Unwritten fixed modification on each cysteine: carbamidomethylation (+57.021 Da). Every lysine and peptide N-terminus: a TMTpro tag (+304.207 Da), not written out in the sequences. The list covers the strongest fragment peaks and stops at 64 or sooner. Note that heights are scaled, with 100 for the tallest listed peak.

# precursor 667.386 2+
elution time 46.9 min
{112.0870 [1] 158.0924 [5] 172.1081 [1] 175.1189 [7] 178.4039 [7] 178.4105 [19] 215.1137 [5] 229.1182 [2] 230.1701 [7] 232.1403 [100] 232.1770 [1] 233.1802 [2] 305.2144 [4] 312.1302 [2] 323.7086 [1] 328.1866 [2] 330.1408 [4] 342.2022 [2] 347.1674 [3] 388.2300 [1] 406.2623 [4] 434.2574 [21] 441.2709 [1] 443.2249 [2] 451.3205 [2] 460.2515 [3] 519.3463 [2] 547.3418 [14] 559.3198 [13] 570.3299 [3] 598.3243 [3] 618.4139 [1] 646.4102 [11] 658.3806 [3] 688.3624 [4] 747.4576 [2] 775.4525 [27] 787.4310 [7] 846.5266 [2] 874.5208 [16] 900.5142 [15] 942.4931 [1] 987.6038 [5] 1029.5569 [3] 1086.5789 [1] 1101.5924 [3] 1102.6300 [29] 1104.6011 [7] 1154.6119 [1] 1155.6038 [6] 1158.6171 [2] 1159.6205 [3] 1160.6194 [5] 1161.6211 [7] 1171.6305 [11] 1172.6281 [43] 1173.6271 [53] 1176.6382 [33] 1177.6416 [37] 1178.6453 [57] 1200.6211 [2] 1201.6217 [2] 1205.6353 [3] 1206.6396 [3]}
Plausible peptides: {"EIVEVLDGR": 0.99}
Matched intensity: 49%
Bond coverage: 8 of 8
Protein: Coiled-coil and C2 domain-containing protein 1B (CC2D1B, Q5T0F9)
Protein positions: 813-821
Protein's organism: Homo sapiens
Order not fixed by the main ion series: none
Interpreted peaks:
y1+: 175.12
y2+: 232.14
y3+: 347.17
y4+: 460.25
y5+: 559.32
y6+: 688.36
y7+: 787.43
y8+: 900.51
b1+: 434.26
b2+: 547.34
b3+: 646.41
b4+: 775.45
b5+: 874.52
b6+: 987.60
b7+: 1102.63
y1-NH3+: 158.09
y2-NH3+: 215.11
y3-NH3+: 330.14
y4-NH3+: 443.22
a1+: 406.26
a2+: 519.35
a3+: 618.41
a4+: 747.46
a5+: 846.53
precursor-H2O++: 658.38
int. VE: 229.12
int. VEV: 328.19
int. IVE: 342.20
int. IVEV: 441.27
immonium R-NH3: 112.09
whole tag: 305.21

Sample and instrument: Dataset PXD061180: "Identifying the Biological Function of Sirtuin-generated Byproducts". Taxon: Homo sapiens. Proteins were proteolysed with trypsin. The fragmentation method was HCD, and the measurements were made on Orbitrap Fusion Lumos.